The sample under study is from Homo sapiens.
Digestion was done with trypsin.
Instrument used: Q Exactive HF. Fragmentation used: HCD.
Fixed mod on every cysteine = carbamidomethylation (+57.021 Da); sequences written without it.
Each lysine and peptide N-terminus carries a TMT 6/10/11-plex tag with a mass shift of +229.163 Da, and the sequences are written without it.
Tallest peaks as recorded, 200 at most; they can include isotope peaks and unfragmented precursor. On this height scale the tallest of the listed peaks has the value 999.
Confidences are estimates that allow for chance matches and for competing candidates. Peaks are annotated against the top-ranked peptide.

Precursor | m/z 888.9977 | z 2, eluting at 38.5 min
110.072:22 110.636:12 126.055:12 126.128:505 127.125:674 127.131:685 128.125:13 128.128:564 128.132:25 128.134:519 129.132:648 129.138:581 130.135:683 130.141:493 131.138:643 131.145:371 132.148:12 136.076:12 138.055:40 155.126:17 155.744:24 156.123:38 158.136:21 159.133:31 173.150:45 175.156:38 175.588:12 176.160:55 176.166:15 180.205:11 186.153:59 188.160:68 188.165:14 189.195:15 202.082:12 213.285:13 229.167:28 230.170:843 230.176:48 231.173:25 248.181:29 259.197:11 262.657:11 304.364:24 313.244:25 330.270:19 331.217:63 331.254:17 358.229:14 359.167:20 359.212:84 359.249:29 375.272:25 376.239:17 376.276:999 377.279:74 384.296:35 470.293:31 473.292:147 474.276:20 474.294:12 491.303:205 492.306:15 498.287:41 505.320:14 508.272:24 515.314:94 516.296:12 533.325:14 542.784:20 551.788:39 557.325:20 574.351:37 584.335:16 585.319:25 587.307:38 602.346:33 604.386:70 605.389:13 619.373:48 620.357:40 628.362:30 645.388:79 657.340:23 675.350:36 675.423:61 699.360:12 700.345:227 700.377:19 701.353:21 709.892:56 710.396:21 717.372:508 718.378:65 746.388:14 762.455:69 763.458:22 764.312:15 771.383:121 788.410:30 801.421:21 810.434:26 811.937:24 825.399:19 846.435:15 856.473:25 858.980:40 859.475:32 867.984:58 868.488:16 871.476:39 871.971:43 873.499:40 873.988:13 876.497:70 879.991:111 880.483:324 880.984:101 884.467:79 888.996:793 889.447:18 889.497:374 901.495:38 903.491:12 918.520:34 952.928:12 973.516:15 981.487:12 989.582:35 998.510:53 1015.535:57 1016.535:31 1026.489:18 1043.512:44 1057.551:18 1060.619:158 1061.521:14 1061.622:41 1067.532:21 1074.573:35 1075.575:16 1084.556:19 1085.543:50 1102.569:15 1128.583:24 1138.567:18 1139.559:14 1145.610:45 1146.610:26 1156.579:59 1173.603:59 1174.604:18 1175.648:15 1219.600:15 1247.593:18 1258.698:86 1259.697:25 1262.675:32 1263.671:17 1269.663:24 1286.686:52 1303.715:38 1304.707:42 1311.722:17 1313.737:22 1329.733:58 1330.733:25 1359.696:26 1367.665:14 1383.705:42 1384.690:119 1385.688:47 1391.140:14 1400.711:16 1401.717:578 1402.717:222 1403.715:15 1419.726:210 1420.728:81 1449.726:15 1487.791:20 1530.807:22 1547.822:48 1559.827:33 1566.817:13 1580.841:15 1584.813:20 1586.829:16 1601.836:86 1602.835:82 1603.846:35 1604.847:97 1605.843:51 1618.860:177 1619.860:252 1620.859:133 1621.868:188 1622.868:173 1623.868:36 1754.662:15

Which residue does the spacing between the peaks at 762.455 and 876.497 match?
The spacing comes out at 114.042. That corresponds to asparagine (N), residue mass 114.043.

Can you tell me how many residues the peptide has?
It contains 12 residues.

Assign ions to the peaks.
tag reporter	126.128
tag reporter	127.125
tag reporter	127.131
tag reporter	128.125
tag reporter	128.128
tag reporter	128.132
tag reporter	128.134
tag reporter	129.132
tag reporter	129.138
tag reporter	130.135
tag reporter	130.141
tag reporter	131.138
tag reporter	131.145
tag reporter 13C	132.148
internal NS	202.082
intact tag	230.170
intact tag 13C	231.173
a1	331.217
internal RSD	359.167
b1	359.212
y1-NH3	359.249
y1	376.276
y1 13C	377.279
y2-H2O	473.292
y2-NH3	474.276
y2-H2O 13C	474.294
y2	491.303
y2 13C	492.306
b2-NH3	498.287
b7 2+	508.272
b2	515.314
b8-H2O 2+	542.784
b8 2+	551.788
a3	574.351
b3-H2O	584.335
b3-NH3	585.319
b9 2+	587.307
b3	602.346
y3	604.386
y3 13C	605.389
y4	675.423
b4-H2O	699.360
b4-NH3	700.345
b4-NH3 13C	701.353
y11 2+	709.892
y11 2+ 13C	710.396
b4	717.372
b4 13C	718.378
y5	762.455
y5 13C	763.458
b5-NH3	771.383
b5	788.410
a6	873.499
y6	876.497
parent-H2O 2+	879.991
parent-NH3 2+	880.483
parent-NH3 2+ 13C	880.984
b6-NH3	884.467
parent 2+	888.996
parent 2+ 13C	889.497
b6	901.495
y7	989.582
b7-NH3	998.510
b7	1015.535
b7 13C	1016.535
y8	1060.619
y8 13C	1061.622
a8	1074.573
a8 13C	1075.575
b8-H2O	1084.556
b8-NH3	1085.543
b8	1102.569
a9	1145.610
a9 13C	1146.610
b9-NH3	1156.579
b9	1173.603
b9 13C	1174.604
y9	1175.648
a10	1258.698
a10 13C	1259.697
y10	1262.675
y10 13C	1263.671
b10-NH3	1269.663
b10	1286.686
b11-H2O	1383.705
b11-NH3	1384.690
b11-NH3 13C	1385.688
b11	1401.717
b11 13C	1402.717
b11 13C2	1403.715

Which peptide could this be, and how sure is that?
ERSDALNSAIDK
Estimated confidence: very strong

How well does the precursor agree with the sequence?
A theoretical m/z of 888.9964 puts the error at +1.4 ppm.

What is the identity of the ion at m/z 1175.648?
m/z 1175.648 represents y9, namely the last 9 residues (DALNSAIDK), charge 1+.